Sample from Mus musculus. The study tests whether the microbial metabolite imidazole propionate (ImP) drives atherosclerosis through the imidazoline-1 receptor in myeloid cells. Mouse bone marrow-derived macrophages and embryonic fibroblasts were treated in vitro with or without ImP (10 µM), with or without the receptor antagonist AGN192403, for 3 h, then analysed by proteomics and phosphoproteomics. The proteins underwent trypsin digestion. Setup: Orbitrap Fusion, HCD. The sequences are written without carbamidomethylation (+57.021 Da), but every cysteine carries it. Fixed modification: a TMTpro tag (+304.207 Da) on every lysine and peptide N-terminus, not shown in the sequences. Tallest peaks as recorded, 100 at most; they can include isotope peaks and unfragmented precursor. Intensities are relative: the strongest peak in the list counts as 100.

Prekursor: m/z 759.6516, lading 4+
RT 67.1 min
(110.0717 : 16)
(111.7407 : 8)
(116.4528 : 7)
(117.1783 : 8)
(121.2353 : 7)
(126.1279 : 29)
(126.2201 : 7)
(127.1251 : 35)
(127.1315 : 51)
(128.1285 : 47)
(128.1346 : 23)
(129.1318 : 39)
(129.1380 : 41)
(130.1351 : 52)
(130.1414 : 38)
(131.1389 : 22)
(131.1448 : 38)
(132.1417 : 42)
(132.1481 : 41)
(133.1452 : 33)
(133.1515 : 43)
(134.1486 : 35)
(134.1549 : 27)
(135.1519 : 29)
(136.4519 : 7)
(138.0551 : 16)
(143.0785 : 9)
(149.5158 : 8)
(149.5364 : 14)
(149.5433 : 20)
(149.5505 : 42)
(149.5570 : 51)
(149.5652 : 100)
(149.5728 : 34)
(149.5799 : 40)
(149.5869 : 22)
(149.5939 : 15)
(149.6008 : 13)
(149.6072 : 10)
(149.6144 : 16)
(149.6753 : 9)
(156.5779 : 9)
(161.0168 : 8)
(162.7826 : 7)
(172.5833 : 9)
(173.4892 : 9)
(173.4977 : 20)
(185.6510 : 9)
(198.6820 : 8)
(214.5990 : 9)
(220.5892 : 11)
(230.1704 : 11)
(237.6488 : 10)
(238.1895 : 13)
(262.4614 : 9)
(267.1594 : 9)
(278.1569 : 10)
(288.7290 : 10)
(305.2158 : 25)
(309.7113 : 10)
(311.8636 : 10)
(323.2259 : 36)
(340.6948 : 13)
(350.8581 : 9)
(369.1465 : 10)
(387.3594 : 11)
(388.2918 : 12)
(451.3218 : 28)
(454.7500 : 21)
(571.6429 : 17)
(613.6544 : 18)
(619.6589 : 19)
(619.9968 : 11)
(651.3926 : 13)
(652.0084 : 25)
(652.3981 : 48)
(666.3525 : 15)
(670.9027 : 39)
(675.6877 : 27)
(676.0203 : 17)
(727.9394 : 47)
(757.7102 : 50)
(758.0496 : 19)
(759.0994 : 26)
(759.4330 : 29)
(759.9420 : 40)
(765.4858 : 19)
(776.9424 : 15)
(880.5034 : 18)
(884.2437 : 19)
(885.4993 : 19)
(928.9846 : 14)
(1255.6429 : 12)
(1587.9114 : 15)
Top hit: HTHIDKPDCSGPAMDISNK
Estimated probability: 99%
PTMs: only the fixed ones
Error: -0.4 ppm
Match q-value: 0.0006
Measured neutral mass: 3034.577 Da
Peak annotations:
451.3218: y1
652.3981: y3
765.4858: y4
880.5034: y5
340.6948: b3²⁺
454.7500: b5²⁺
670.9027: b6²⁺
776.9424: b8²⁺
571.6429: b9³⁺
928.9846: b11²⁺
619.6589: b11³⁺
652.0084: b12³⁺
675.6877: b13³⁺
757.7102: b15³⁺
110.0717: Imm-H
305.2158: cleaved tag
126.1279: tag reporter
127.1251: tag reporter
127.1315: tag reporter
128.1285: tag reporter
128.1346: tag reporter
129.1318: tag reporter
129.1380: tag reporter
130.1351: tag reporter
130.1414: tag reporter
131.1389: tag reporter
131.1448: tag reporter
132.1417: tag reporter
132.1481: tag reporter
133.1452: tag reporter
133.1515: tag reporter
134.1486: tag reporter
134.1549: tag reporter
135.1519: tag reporter
619.9968: b11³⁺ 13C
676.0203: b13³⁺ 13C
758.0496: b15³⁺ 13C